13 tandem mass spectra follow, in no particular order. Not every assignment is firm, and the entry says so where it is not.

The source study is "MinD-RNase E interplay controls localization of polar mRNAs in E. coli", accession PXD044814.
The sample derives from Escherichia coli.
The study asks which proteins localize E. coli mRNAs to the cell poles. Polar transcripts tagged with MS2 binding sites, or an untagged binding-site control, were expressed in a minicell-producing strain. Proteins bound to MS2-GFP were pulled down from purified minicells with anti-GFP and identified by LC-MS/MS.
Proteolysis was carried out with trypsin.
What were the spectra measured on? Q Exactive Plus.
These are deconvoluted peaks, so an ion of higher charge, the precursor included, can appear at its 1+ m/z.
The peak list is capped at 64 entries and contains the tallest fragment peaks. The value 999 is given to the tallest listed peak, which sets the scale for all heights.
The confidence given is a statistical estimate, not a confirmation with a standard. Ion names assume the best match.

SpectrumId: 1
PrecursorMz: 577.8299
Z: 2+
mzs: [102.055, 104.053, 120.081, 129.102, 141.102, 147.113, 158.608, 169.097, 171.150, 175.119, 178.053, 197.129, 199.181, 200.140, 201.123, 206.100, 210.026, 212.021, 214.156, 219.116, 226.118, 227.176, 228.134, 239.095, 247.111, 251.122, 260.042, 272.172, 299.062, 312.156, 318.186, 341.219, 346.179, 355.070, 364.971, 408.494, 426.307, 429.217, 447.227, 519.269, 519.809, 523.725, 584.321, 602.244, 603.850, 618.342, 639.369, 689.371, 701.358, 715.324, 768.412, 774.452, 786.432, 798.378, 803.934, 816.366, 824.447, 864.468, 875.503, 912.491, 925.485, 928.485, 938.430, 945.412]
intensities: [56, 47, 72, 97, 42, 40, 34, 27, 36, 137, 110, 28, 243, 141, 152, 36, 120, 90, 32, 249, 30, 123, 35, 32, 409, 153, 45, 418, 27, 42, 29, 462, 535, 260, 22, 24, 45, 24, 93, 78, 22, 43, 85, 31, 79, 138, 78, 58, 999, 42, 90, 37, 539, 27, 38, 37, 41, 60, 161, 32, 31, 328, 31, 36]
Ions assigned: 175.119 (y1), 701.358 (y7), 928.485 (y9), 227.176 (b2), 341.219 (b3), 199.181 (a2), 102.055 (imm. E)
Sequence: IINIPSAEAAR (very likely)
PTMs: none
Intensity explained: 30%
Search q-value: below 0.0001

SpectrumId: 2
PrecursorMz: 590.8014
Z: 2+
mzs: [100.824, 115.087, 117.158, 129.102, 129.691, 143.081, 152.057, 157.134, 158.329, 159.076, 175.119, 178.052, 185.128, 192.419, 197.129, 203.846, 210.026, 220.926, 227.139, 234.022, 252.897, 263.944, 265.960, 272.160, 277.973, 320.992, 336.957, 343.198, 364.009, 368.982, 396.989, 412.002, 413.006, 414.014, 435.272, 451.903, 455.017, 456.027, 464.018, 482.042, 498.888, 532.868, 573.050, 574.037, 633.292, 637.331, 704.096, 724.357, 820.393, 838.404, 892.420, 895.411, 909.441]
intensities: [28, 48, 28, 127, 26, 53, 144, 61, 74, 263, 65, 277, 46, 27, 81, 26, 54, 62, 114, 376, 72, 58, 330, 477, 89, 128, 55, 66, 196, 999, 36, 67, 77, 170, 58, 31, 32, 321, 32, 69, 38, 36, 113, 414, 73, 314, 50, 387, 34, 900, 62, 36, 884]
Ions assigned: 175.119 (y1), 435.272 (y3), 637.331 (y5), 724.357 (y6), 838.404 (y7), 909.441 (y8), 159.076 (b2), 272.160 (b3), 343.198 (b4), 820.393 (y7-H2O), 892.420 (y8-NH3), 157.134 (internal LA-CO), 185.128 (internal LA)
Sequence: TGLANSSDFLR (near certain)
PTMs: none
Intensity explained: 42%
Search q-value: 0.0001

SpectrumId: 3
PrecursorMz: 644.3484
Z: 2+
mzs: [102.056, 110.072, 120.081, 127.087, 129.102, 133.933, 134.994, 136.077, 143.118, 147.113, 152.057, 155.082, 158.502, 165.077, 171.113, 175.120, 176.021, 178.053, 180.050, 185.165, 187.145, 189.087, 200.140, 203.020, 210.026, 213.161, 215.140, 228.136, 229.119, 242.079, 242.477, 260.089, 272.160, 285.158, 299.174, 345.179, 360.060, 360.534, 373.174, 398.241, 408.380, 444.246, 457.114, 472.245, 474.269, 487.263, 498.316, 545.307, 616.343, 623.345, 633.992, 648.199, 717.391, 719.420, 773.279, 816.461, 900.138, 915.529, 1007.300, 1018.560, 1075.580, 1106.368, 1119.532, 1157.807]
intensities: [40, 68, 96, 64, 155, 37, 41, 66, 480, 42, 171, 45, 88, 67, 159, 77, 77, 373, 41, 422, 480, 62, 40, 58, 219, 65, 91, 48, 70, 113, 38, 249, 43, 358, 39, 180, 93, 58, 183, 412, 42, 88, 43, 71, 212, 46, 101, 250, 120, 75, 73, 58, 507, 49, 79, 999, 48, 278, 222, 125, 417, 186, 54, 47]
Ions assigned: 175.120 (y1), 545.307 (y5), 616.343 (y6), 717.391 (y7), 816.461 (y8), 915.529 (y9), 260.089 (b3), 373.174 (b4), 472.245 (b5), 242.079 (b3-H2O), 345.179 (a4), 444.246 (a5), 272.160 (internal VTA), 102.056 (imm. E)
Sequence: GSDLVVTAIAEGR (near certain)
PTMs: none
Intensity explained: 33%
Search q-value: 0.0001

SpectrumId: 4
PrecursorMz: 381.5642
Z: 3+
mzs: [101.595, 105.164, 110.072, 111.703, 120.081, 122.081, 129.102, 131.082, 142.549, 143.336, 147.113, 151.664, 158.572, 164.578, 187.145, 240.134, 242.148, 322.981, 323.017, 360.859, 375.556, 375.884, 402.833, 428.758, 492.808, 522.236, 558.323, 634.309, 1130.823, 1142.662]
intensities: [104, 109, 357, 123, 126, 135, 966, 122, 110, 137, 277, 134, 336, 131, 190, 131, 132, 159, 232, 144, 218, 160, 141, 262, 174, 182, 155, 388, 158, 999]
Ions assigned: 147.113 (y1), 187.145 (y3 2+), 242.148 (b2), 129.102 (y1-H2O), 375.556 (parent-H2O 3+), 375.884 (parent-NH3 3+)
Sequence: QIAEIGASLIK (very likely)
PTMs: none
Intensity explained: 28%
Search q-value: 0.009

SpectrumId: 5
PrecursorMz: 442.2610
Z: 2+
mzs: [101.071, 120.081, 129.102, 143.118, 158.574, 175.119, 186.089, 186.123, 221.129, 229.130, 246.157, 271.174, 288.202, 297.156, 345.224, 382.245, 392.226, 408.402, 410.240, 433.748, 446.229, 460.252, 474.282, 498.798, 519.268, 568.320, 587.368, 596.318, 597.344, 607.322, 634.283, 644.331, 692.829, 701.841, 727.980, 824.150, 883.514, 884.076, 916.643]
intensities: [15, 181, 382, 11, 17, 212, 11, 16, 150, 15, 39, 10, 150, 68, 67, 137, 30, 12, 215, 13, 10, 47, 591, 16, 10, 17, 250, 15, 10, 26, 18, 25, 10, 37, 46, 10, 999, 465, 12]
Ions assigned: 175.119 (y1), 288.202 (y2), 474.282 (y3), 587.368 (y4), 297.156 (b3), 410.240 (b4), 596.318 (b5), 271.174 (y2-NH3), 392.226 (b4-H2O), 382.245 (a4), 568.320 (a5), 433.748 (parent-NH3 2+), 883.514 (parent), 101.071 (imm. Q)
Sequence: (pyro)-QGKIWIR (very likely)
PTMs: cyclisation to pyroglutamate on the N-terminus
Intensity explained: 62%
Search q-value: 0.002

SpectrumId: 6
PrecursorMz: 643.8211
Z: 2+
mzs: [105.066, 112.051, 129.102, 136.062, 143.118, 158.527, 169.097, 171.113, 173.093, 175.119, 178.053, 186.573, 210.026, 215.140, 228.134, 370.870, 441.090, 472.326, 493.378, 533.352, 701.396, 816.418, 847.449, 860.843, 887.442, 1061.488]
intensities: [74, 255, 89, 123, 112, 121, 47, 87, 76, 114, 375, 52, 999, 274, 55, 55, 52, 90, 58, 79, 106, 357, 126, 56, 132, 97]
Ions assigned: 175.119 (y1), 472.326 (y4), 701.396 (y6), 816.418 (y7), 171.113 (b2), 143.118 (a2)
Sequence: VADNADNDALLR (near certain)
PTMs: none
Intensity explained: 21%
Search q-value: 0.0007

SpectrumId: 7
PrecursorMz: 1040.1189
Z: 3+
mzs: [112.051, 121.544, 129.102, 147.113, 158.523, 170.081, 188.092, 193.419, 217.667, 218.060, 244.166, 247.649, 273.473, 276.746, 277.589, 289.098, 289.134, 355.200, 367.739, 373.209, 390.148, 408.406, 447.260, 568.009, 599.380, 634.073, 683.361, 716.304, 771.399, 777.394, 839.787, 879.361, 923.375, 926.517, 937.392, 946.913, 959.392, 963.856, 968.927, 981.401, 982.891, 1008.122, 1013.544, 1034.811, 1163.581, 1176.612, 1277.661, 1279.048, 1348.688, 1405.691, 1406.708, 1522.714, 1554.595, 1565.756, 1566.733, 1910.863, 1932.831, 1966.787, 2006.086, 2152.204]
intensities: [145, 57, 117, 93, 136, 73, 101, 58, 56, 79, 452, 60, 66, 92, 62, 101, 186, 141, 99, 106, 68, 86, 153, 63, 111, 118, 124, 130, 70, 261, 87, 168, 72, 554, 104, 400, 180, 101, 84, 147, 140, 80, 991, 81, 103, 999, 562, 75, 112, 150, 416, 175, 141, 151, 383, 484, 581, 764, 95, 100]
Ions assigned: 147.113 (y1), 244.166 (y2), 373.209 (y3), 599.380 (y5), 926.517 (y8), 1013.544 (y9), 1176.612 (y10), 1277.661 (y11), 1348.688 (y12), 1565.756 (y14), 289.134 (b2), 716.304 (b6), 879.361 (b7), 129.102 (y1-H2O), 355.200 (y3-H2O), 968.927 (y17-NH3 2+), 218.060 (internal C(cam)G), 289.098 (internal C(cam)GA), 683.361 (internal PTELIE)
Sequence: C(cam)KSPDQYGDNC(cam)EVC(cam)GATYSPTELIEPK (near certain)
PTMs: carbamidomethylation on C1, carbamidomethylation on C11 and carbamidomethylation on C14
Intensity explained: 44%
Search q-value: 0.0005

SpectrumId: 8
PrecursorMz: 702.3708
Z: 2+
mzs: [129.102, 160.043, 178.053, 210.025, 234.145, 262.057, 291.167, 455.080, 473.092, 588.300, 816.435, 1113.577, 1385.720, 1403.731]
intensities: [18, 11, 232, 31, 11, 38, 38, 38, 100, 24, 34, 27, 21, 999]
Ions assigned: 234.145 (y2), 291.167 (y3), 588.300 (y6), 816.435 (b7), 1113.577 (b10), 129.102 (y1-H2O), 1403.731 (parent)
Sequence: MRLNTLSPAEGSK (very likely)
PTMs: none
Intensity explained: 71%
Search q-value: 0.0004

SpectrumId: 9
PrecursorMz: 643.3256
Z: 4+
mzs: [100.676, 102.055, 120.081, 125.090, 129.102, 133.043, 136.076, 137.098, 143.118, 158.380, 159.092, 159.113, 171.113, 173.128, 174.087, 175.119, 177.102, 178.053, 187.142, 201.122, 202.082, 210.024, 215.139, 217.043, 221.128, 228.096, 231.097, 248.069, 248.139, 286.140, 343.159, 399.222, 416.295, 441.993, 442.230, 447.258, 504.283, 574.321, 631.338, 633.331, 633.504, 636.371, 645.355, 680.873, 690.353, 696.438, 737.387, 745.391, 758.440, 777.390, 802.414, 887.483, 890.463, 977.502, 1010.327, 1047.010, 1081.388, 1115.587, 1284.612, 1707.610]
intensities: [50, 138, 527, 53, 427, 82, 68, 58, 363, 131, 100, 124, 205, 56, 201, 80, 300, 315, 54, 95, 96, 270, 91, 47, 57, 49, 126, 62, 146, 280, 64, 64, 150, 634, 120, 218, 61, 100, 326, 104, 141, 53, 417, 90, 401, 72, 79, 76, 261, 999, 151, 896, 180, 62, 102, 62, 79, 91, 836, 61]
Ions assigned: 416.295 (y3), 574.321 (y9 2+), 631.338 (y10 2+), 680.873 (y11 2+), 745.391 (y12 2+), 802.414 (y13 2+), 202.082 (b2), 129.102 (y1-H2O), 174.087 (a2), 102.055 (imm. E), 120.081 (imm. F)
Sequence: NSTAMLTTFNEVNM(ox)KPIMDLRK (toss-up); else NSTAMLTTFNEVNMKPIM(ox)DLRK (toss-up)
The fragments leave the site open.

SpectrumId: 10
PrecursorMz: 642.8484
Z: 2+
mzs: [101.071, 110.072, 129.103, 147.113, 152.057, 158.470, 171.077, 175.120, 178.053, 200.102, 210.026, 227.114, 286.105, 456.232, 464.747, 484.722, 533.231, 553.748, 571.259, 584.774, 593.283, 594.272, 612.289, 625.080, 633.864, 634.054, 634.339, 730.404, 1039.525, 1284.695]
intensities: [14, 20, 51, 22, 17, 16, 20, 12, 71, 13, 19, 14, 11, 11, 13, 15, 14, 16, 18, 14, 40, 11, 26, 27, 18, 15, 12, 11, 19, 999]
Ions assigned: 147.113 (y1), 730.404 (y6), 456.232 (b8 2+), 1039.525 (b9), 129.103 (y1-H2O), 227.114 (b2-NH3), 634.339 (parent-NH3 2+), 1284.695 (parent), 101.071 (imm. Q)
Sequence: SRVPDLENQVK (very likely)
PTMs: none
Intensity explained: 73%
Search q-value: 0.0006

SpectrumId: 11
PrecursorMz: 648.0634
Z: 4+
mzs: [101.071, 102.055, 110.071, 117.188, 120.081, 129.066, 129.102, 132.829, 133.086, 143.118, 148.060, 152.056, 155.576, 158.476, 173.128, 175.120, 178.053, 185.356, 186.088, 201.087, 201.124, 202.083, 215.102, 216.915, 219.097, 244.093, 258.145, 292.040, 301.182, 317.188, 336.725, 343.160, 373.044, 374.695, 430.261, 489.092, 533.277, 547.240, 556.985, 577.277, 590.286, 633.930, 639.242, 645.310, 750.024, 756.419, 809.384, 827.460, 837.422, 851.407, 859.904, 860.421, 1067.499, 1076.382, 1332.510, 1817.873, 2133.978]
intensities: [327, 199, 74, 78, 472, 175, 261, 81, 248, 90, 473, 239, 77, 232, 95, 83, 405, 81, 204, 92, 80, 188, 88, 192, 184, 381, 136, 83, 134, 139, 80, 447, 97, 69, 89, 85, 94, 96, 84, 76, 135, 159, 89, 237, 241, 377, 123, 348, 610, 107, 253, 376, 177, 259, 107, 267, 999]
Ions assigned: 175.120 (y1), 317.188 (y3), 547.240 (y5), 859.904 (y16 2+), 1817.873 (y17), 2133.978 (y20), 1067.499 (y20 2+), 215.102 (b2), 343.160 (b3), 851.407 (y16-NH3 2+), 101.071 (imm. Q)
Sequence: VDQLSNDVNAMRSDVQAAKDDAAR (very likely)
PTMs: none
Intensity explained: 26%
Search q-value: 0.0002

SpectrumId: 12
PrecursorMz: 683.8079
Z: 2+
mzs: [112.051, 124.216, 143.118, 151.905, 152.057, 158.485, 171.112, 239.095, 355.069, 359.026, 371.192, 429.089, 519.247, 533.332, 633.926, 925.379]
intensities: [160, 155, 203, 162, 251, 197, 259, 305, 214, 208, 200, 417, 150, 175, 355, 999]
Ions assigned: 925.379 (y8), 171.112 (b2), 371.192 (b4), 143.118 (a2)
Sequence: AVEAAGGEVC(cam)M(ox)TR (very likely)
PTMs: carbamidomethylation on C10 and oxidation on M11
Intensity explained: 38%
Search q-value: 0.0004

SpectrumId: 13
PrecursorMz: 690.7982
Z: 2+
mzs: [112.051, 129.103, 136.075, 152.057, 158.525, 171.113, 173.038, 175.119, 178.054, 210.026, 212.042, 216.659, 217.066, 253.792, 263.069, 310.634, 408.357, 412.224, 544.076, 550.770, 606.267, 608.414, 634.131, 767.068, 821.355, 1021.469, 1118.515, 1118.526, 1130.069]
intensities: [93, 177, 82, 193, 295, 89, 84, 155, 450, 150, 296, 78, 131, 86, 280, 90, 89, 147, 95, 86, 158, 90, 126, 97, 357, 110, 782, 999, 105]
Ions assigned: 175.119 (y1), 606.267 (y5), 821.355 (y7), 1021.469 (y9), 1118.526 (y10), 263.069 (b2)
Sequence: M(ox)DPSLNTMANDR (very likely)
PTMs: oxidation on M1
Intensity explained: 34%
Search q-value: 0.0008